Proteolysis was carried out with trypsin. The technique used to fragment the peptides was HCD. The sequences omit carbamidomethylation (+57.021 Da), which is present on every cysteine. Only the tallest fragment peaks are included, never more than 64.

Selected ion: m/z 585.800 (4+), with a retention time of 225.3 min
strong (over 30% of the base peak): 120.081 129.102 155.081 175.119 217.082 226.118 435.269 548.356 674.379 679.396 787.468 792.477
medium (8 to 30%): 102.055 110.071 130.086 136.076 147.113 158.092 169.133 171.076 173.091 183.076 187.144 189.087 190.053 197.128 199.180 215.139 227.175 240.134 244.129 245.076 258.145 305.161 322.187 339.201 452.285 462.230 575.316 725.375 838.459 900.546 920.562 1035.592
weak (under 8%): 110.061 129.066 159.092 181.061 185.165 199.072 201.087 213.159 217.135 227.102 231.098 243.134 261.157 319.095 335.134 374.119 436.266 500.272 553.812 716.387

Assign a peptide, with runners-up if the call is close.
EATDEELEKM[+15.9949]LDKIMIIFR - 99%

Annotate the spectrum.
y1	175.119
y2	322.187
y3	435.269
y4	548.356
y5	679.396
y6	792.477
y7	920.562
y8	1035.592
b2	201.087
y1-NH3	158.092
y2-NH3	305.161
b2-H2O	183.076
a1	102.055
a2	173.091
int(DEE)	374.119
int(ELEK)	500.272
immonium F	120.081